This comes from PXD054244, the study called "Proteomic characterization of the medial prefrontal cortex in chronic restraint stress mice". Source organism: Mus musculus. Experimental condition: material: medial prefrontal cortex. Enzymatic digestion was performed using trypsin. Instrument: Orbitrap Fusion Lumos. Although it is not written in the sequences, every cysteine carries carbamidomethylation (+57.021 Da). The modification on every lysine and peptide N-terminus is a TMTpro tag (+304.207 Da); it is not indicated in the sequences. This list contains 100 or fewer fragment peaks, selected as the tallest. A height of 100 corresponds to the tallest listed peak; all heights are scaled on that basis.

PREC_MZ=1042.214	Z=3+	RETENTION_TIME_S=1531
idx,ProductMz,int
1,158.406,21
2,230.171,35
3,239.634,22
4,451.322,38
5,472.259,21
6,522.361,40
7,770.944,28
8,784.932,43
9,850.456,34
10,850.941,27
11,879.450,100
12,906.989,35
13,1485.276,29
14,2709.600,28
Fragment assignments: 879.450 = b5; 784.932 = b8 2+; 522.361 = y2; 451.322 = y1; 906.989 = b10 2+; 850.456 = b9 2+
Candidate: RSSEDKQEMLQTEGSQCAK, probability 0.90
Calculated monoisotopic mass: 3123.6110 Da | Bonds covered: 6 of 18 | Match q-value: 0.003